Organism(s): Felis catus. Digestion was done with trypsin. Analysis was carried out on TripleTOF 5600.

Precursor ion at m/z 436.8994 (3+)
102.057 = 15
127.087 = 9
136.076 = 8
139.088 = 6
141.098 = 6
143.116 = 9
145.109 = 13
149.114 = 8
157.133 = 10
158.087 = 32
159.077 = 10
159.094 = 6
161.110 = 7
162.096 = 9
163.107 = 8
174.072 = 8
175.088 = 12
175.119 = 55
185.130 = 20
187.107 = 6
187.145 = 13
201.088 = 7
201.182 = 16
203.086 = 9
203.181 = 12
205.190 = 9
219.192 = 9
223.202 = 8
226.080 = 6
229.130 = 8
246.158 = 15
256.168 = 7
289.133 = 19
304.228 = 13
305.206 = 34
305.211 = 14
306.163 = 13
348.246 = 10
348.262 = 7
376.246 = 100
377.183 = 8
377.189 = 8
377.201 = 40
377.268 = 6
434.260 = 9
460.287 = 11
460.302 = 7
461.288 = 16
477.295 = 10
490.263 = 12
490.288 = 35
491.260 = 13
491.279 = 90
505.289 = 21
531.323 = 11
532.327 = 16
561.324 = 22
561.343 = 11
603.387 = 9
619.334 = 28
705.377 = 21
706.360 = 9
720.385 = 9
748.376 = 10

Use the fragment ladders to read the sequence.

Charge 3+ and m/z 436.8994 put the neutral mass of the precursor at 1307.676 Da.

With water plus a proton (19.018) as the starting point, the y ladder from the C-terminus reads:
y1 175.119: +156.101 = R
y2 306.163: +131.044 = M
y3 377.201: +71.038 = A
y4 490.288: +113.087 = L/I
y5 561.324: +71.036 = A
From the end of the y ladder to the whole peptide (MH+): 747.36 = an unassigned stretch

The b series is read from the N-terminus and starts from a proton (1.007):
b1 376.246: +375.239 = A with the terminal +304.21
b2 505.289: +129.043 = E
b3 619.334: +114.045 = N
b4 748.376: +129.042 = E

The peptide assignment is [+304.2054]-AENEALAMR, for which the calculated mass is 1307.681 Da. The steps do not tell L from I, so the letters chosen there are not shown by the ladders.

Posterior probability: 99%
Peak labels:
175.119,y1
256.168,internal-ALA
289.133,y2-NH3
305.211,intact tag
306.163,y2
376.246,b1
377.201,y3
477.295,a2
490.288,y4
505.289,b2
561.324,y5
619.334,b3
720.385,a4
748.376,b4